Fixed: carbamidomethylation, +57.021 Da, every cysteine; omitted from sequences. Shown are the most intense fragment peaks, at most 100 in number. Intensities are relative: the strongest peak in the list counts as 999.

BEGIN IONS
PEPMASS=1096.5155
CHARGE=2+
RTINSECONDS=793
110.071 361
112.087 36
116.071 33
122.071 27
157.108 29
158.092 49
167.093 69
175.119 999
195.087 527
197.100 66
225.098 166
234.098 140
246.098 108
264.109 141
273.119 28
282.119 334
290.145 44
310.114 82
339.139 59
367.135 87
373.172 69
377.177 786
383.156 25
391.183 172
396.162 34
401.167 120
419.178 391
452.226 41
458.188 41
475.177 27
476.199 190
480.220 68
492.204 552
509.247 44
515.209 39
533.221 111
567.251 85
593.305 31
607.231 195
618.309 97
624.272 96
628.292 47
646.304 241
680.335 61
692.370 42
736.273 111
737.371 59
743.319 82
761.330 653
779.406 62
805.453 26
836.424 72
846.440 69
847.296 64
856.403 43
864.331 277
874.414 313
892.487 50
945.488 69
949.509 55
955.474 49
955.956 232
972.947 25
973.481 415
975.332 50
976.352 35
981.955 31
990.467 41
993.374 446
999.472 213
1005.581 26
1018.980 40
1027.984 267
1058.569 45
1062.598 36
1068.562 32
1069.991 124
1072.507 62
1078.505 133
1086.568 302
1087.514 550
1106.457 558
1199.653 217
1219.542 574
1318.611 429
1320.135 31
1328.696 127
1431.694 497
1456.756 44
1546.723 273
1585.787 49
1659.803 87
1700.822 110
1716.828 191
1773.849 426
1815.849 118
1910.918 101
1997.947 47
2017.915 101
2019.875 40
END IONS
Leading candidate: HGSHGGLDIVIIEQEDDSDR
Certainty: 99%
PTMs: none
Calculated mass: 2191.0142 Da
Precursor mass error: +1.0 ppm
Explained intensity: 87%
From protein: Semenogelin-1 (SEMG1, P04279)
Taxon: Homo sapiens
Neutral mass: 2191.016 Da
Order taken from the database: none
Annotated peaks: y1 = 175.12, y2 = 290.15, y3 = 377.18, y4 = 492.20, y5 = 607.23, y6 = 736.27, y7 = 864.33, y8 = 993.37, y9 = 1106.46, y10 = 1219.54, y11 = 1318.61, y12 = 1431.69, y13 = 1546.72, y14 = 1659.80, y15 = 1716.83, y16 = 1773.85, y17 = 1910.92, y17^2+ = 955.96, y18 = 1997.95, y18^2+ = 999.47, y19^2+ = 1027.98, b2 = 195.09, b3 = 282.12, b4 = 419.18, b5 = 476.20, b6 = 533.22, b7 = 646.30, b8 = 761.33, b9 = 874.41, b10 = 973.48, b11 = 1086.57, b12 = 1199.65, b13 = 1328.70, b14 = 1456.76, b15 = 1585.79, b16 = 1700.82, b17 = 1815.85, b19 = 2017.92, y1-18 = 157.11, y1-17 = 158.09, y2-17 = 273.12, y4-17 = 475.18, y8-17 = 976.35, y18-18^2+ = 990.47, y19-18^2+ = 1018.98, b3-18 = 264.11, b4-18 = 401.17, b5-18 = 458.19, b6-18 = 515.21, b7-18 = 628.29, b8-18 = 743.32, b9-18 = 856.40, b10-18 = 955.47, b11-18 = 1068.56, a2 = 167.09, a4 = 391.18, a7 = 618.31, a10 = 945.49, a11 = 1058.57, precursor-18^2+ = 1087.51, int(SH) = 225.10, int(GSHG) = 339.14, imm H = 110.07, imm R-17 = 112.09

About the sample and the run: Organism(s): Homo sapiens. Synthetic kallikrein peptides and digested biological samples (seminal plasma, sweat) analysed on Q Exactive Plus; KLK4 immunoenrichment of seminal plasma. Sample details: material: seminal plasma. The spectra were recorded with HCD fragmentation.